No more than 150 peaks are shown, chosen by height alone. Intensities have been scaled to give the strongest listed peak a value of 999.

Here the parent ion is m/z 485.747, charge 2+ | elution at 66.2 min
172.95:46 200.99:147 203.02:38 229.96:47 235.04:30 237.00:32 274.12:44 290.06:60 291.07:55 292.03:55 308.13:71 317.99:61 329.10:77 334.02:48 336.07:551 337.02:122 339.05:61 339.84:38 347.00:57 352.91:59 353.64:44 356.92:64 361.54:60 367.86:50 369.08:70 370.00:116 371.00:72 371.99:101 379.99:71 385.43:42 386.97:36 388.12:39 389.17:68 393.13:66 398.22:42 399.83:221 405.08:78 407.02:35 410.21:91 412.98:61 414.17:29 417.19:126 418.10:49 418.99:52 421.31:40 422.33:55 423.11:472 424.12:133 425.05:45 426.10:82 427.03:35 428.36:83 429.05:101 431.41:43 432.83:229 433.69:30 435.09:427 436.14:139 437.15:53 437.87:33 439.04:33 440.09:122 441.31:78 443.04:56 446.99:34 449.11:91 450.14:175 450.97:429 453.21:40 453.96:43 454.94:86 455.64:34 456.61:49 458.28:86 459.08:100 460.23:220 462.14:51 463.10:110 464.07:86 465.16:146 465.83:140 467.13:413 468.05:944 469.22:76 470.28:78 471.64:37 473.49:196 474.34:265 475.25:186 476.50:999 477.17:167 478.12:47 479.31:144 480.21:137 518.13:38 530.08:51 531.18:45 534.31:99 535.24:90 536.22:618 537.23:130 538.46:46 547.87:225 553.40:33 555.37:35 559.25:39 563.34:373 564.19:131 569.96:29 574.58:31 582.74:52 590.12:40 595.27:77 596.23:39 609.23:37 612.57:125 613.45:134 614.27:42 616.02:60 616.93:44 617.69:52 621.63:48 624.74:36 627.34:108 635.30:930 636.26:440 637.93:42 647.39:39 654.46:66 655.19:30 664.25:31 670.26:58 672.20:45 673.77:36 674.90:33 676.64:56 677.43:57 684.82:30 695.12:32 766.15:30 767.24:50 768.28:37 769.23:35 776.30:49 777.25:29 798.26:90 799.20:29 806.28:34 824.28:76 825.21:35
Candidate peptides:
1. DGYVIFEK, 99%
Modifications: none | Chemical formula: C46H67N9O14 | Theoretical neutral mass: 969.4807 Da | Share of listed intensity explained: 34% | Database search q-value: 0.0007
Assignments: p-H2O 2+ at 476.50, y5 at 635.30, y4 at 536.22, b3 at 336.07, y3 at 423.11, y5 isotope at 636.26, b4 at 435.09, y6 2+ at 399.83, b4 isotope at 436.14, y3 isotope at 424.12, y4 isotope at 537.23, b4-H2O at 417.19, y6 at 798.26, y7 2+ at 428.36, b7 at 824.28, b3-H2O at 317.99, b4-H2O isotope at 418.10, b2 at 172.95, b7 isotope at 825.21, b7-H2O at 806.28, y6 isotope at 799.20

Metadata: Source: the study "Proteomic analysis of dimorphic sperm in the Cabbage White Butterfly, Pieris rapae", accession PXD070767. The sample material stems from Pieris rapae rapae. The study characterizes the sperm proteome of the Cabbage White butterfly, comparing fertilizing eupyrene sperm with anucleate apyrene sperm. Sperm morphs were separated by panning from wild-caught adult males, pooled three males per biological replicate (six per morph), and analyzed label-free with technical replicates. Recorded for this sample: health: wild-caught adult male. Digestion was done with trypsin. Acquisition: CID on Orbitrap Fusion Lumos. Fragment masses are of low resolution, good to about 0.5 m/z.